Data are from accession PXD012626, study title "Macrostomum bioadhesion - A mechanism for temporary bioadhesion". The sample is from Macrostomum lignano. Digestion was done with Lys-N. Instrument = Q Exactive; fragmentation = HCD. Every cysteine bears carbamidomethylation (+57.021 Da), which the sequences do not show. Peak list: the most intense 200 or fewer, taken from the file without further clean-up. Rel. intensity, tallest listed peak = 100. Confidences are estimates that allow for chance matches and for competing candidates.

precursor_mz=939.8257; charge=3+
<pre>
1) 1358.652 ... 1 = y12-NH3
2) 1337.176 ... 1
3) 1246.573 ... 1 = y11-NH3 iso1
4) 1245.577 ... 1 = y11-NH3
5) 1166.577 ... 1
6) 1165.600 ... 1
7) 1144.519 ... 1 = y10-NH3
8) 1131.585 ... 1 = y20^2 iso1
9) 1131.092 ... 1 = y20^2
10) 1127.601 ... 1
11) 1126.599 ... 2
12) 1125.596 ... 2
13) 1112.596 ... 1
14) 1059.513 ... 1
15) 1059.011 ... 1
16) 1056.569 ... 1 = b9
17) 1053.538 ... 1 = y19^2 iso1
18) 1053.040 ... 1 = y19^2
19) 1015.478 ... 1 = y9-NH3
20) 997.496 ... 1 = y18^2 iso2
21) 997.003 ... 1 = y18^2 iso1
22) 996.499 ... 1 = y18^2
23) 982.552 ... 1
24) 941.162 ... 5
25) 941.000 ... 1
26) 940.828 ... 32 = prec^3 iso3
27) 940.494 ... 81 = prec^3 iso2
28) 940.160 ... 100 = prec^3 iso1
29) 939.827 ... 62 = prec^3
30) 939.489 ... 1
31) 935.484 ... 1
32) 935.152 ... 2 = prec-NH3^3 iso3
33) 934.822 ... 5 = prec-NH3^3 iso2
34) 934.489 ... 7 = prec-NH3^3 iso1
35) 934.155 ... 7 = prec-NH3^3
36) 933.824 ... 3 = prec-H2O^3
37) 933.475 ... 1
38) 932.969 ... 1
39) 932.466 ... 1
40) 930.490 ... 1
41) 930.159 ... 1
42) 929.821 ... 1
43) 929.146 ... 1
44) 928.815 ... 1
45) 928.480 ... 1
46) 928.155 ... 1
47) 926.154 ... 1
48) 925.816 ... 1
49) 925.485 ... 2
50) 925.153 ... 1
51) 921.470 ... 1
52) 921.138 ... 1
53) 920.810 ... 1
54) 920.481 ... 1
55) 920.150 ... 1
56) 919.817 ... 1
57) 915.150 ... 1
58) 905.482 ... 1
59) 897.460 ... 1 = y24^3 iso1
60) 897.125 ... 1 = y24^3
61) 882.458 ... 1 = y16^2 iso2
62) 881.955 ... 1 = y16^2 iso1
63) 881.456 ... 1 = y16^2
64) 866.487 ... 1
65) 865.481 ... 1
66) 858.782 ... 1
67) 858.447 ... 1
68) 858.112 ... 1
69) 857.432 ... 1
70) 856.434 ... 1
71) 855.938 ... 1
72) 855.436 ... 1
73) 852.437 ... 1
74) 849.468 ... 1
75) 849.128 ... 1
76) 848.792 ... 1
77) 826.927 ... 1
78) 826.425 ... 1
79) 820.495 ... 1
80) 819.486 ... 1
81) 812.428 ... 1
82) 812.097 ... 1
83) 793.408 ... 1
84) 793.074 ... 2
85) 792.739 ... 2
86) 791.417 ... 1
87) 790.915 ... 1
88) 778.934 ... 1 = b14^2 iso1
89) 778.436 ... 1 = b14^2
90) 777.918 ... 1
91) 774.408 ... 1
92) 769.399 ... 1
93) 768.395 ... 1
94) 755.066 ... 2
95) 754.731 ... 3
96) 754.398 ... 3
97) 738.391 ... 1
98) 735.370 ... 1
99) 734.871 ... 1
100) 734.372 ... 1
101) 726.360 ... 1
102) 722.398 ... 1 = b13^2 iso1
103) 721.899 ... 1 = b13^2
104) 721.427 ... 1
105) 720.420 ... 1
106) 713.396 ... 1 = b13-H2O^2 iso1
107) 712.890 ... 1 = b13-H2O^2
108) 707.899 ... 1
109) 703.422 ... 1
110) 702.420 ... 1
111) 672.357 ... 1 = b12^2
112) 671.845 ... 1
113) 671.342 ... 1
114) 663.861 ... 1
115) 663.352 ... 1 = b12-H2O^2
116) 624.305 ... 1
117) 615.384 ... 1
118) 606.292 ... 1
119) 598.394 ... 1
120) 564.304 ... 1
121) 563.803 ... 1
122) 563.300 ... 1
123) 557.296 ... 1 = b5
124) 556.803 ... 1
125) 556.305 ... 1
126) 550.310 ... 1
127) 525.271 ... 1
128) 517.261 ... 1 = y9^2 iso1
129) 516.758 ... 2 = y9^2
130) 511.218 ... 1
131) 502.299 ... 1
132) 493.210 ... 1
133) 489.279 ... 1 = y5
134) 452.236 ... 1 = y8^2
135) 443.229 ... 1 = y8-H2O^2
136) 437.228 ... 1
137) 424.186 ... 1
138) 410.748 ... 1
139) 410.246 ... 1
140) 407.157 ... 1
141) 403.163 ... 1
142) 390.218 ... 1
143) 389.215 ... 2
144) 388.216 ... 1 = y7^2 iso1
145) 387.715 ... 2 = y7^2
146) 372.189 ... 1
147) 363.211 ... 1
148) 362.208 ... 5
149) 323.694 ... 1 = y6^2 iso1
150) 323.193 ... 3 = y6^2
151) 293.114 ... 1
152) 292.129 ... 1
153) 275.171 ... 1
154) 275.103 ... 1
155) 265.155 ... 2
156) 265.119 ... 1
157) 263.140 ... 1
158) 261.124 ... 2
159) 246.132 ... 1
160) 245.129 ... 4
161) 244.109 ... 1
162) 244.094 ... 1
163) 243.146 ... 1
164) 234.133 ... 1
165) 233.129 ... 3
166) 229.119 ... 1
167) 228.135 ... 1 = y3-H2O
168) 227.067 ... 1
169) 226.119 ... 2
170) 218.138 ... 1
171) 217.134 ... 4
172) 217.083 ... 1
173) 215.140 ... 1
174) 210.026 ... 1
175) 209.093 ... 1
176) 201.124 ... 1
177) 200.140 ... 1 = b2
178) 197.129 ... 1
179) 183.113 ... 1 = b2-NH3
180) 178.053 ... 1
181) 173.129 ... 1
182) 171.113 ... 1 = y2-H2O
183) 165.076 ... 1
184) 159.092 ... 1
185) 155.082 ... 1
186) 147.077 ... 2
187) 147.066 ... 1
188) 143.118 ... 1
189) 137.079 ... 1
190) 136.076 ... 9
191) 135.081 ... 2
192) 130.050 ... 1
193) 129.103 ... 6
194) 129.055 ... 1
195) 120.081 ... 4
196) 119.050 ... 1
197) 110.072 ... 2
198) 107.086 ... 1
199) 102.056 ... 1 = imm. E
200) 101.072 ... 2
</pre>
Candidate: KALEDRLTELSSVLTEEEERSRGLG
ID confidence: very strong, 99%
Chemical formula: C117H201N35O45; Mass error: +1.3 ppm; Backbone bonds with an ion: 14 of 24; Observed mass: 2816.455 Da; Order taken from the database: L3-D5, T8-E9, L10-S12, T15-E16, S21-G25